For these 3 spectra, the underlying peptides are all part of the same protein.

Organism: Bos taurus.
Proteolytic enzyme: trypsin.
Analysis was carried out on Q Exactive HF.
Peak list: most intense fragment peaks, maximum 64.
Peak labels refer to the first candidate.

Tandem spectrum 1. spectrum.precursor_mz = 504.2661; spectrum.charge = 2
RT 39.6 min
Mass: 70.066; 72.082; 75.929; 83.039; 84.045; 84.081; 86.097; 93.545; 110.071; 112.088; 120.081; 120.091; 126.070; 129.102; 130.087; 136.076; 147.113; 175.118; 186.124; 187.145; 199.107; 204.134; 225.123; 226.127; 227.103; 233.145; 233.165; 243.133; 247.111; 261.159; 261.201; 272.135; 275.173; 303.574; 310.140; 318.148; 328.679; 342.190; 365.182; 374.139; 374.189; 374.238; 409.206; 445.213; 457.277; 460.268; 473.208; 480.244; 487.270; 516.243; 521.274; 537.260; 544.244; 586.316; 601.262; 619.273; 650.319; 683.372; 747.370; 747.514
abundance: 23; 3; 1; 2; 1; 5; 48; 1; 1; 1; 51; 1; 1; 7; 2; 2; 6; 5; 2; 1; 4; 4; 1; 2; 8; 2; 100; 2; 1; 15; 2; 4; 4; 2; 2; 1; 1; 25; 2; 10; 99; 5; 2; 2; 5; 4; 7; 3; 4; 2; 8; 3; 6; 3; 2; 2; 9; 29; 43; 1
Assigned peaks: 147.113: y1 +K; 204.134: y2 +G; 275.173: y3 +A; 374.238: y4 +V; 521.274: y5 +M[+15.9949]; 650.319: y6 +E; 747.370: y7 +P; 374.189: y7 2+; 261.159: b2 +FI; 129.102: y1-H2O; 130.087: y1-NH3; 186.124: y2-H2O; 457.277: y5-CH4SO; 586.316: y6-CH4SO; 683.372: y7-CH4SO; 342.190: y7-CH4SO 2+; 365.182: y7-H2O 2+; 233.165: a2; 199.107: PE-CO internal; 227.103: PE internal; 247.111: M[+15.9949]V internal; 318.148: M[+15.9949]VA internal; 374.139: PEM[+15.9949] internal; 473.208: PEM[+15.9949]V internal; 544.244: PEM[+15.9949]VA internal; 601.262: PEM[+15.9949]VAG internal; 70.066: P immonium; 72.082: V immonium; 84.045: E-H2O immonium; 84.081: K-NH3 immonium; 86.097: L/I immonium; 120.081: F immonium
Proposed peptide: FIPEM[+15.9949]VAGK
Posterior probability: 99%

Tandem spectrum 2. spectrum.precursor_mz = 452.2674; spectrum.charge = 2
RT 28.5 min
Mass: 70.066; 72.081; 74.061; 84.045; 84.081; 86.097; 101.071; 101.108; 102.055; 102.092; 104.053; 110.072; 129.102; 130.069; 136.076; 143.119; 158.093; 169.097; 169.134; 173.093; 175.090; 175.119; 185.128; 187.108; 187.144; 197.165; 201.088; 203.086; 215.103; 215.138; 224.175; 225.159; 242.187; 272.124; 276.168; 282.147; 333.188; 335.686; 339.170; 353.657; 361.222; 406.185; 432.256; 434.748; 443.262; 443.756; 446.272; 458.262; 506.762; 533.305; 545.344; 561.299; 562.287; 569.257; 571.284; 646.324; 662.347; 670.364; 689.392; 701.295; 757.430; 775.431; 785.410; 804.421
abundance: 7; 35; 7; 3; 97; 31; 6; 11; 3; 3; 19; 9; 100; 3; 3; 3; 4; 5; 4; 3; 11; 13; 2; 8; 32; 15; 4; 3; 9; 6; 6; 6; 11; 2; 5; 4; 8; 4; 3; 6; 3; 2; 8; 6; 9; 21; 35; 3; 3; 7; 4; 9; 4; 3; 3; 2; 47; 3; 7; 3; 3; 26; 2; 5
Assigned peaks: 175.119: y1 +R; 276.168: y2 +T; 333.188: y3 +G; 446.272: y4 +I; 561.299: y5 +D; 662.347: y6 +T; 775.431: y7 +L; 242.187: b2 +KL; 458.262: b4 +TD; 158.093: y1-NH3; 224.175: b2-H2O; 225.159: b2-NH3; 101.108: a1; 443.262: precursor-H2O 2+; 443.756: precursor-NH3 2+; 74.061: T immonium; 84.081: K-NH3 immonium; 86.097: L/I immonium
Proposed peptide: KLTDIGTR
Posterior probability: 99%

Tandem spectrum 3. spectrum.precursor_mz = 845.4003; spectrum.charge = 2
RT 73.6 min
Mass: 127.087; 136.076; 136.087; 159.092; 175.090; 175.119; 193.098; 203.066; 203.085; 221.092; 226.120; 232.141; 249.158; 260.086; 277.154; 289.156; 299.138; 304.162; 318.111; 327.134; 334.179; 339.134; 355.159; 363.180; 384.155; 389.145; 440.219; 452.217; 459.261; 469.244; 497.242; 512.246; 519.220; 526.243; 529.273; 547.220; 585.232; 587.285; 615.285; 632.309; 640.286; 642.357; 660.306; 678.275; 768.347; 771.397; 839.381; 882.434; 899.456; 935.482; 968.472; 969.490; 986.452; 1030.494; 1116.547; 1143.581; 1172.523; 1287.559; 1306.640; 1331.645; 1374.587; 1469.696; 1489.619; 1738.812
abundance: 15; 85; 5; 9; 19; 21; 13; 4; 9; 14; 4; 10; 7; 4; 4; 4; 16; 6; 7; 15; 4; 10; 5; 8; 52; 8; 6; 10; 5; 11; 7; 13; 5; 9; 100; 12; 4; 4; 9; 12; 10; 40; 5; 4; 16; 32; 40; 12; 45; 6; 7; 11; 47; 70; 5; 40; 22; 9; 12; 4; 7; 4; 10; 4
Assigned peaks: 175.119: y1 +R; 304.162: y2 +E; 529.273: y4 +PQ; 642.357: y5 +L; 771.397: y6 +E; 899.456: y7 +Q; 1030.494: y8 +M; 1143.581: y9 +L; 1306.640: y10 +Y; 1469.696: y11 +Y; 221.092: b2 +GY; 384.155: b3 +Y; 547.220: b4 +Y; 660.306: b5 +L; 512.246: y4-NH3; 882.434: y7-NH3; 193.098: a2; 519.220: a4; 632.309: a5; 226.120: PQ internal; 249.158: YL-CO internal; 277.154: YL internal; 299.138: YY-CO internal; 327.134: YY internal; 355.159: PQE internal; 440.219: YYL internal; 136.076: Y immonium
Proposed peptide: GYYYLMQELPQER
Posterior probability: 99%
Likely interfering peptide: AMDSDWFAQNYMGR/2 at m/z 846.35, with 203.085: b2; 232.141: y2; 318.111: b3; 363.180: y3; 526.243: y4; 640.286: y5; 768.347: y6; 839.381: y7; 986.452: y8; 1172.523: y9; 1287.559: y10; 1374.587: y11; 1489.619: y12

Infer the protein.
Long-chain specific acyl-CoA dehydrogenase, mitochondrial (ACADL, A0AAA9U0U6).

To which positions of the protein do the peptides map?
KLTDIGTR (46-53), FIPEMVAGK (160-168), GYYYLMQELPQER (283-295).

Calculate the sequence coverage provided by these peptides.
7% coverage, from 30 of 433 residues.